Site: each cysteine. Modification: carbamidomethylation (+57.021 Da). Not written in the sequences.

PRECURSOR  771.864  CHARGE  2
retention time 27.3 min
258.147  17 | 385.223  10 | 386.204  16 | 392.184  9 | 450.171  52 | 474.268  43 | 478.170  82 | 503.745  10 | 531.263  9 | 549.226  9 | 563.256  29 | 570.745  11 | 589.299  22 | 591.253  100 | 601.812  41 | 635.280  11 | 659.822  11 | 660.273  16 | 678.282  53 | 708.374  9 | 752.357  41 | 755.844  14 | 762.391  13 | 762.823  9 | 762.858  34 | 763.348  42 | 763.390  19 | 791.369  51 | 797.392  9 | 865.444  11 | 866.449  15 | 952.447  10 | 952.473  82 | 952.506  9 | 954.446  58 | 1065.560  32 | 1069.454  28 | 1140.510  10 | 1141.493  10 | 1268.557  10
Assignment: [Glu->pyro-Glu]-ENDHISLYDAQQK - more likely than not
Neutral mass: 1541.713 Da
Ion assignments:
591.253 → b5
478.170 → b4
952.473 → y8
954.446 → b8
678.282 → b6
450.171 → a4
791.369 → b7
474.268 → y4
763.348 → parent-17^2
752.357 → y6
601.812 → y10^2
762.858 → parent-18^2
1065.560 → y9
563.256 → a5
1069.454 → b9
589.299 → y5
258.147 → y2-17
386.204 → y3-17
660.273 → b6-18
865.444 → y7
570.745 → b10^2
385.223 → y3-18
1140.510 → b10
1268.557 → b11
392.184 → internal-LYD

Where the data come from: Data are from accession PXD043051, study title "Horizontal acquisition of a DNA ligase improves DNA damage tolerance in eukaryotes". The sample under study is from Adineta vaga. Sample details: material: whole animal soluble protein extract. The proteins were cleaved with trypsin. Note that the instrument was timsTOF Pro.